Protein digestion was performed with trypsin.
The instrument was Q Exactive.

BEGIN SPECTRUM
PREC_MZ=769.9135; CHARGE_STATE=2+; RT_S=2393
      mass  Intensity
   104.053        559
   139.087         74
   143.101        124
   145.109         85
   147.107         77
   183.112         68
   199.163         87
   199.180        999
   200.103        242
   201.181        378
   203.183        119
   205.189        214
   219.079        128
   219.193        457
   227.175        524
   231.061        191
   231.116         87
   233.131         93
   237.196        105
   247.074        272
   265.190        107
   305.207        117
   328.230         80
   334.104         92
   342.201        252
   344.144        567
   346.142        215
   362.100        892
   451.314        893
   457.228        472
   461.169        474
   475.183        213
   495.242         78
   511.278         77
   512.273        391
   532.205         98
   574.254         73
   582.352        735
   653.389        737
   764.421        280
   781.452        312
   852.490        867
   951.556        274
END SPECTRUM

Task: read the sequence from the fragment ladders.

For the precursor at m/z 769.9135 in charge state 2+, the neutral mass is 1537.812 Da.

y ladder, read from the C-terminal end, beginning with water plus a proton (19.018):
y1 451.314: +432.296 = K(+304.21)
y2 582.352: +131.038 = M
y3 653.389: +71.037 = A
y4 781.452: +128.063 = Q
y5 852.490: +71.038 = A
y6 951.556: +99.066 = V
Last y ion to whole peptide (MH+): 587.26 = residues not identified by this step

From the N-terminus, the b series, with one proton (1.007) as its origin:
b2 227.175: +226.168 = perhaps L/I + L/I
b3 342.201: +115.026 = D
b4 457.228: +115.027 = D

Across the two ladders, b 457.228 to the complement of y 951.556: 131.04 = M

Putting the steps together: {226.168}DDMVAQAMK(itraq8). This is not a full sequence.

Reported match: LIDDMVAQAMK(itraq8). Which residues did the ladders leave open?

LI accounts for the 226.168 gap (calc. 226.168).
Total: 1537.815 Da calculated, 1537.812 Da from the precursor.

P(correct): 0.99
Ions assigned: 451.314: y1; 582.352: y2; 653.389: y3; 781.452: y4; 852.490: y5; 951.556: y6; 227.175: b2; 342.201: b3; 457.228: b4; 764.421: y4-NH3; 199.180: a2; 200.103: internal AQ; 219.079: internal DM-CO; 231.061: internal DD; 231.116: internal MV; 247.074: internal DM; 344.144: internal IDD; 346.142: internal DMV; 362.100: internal DDM; 461.169: internal DDMV; 475.183: internal IDDM; 104.053: Imm-M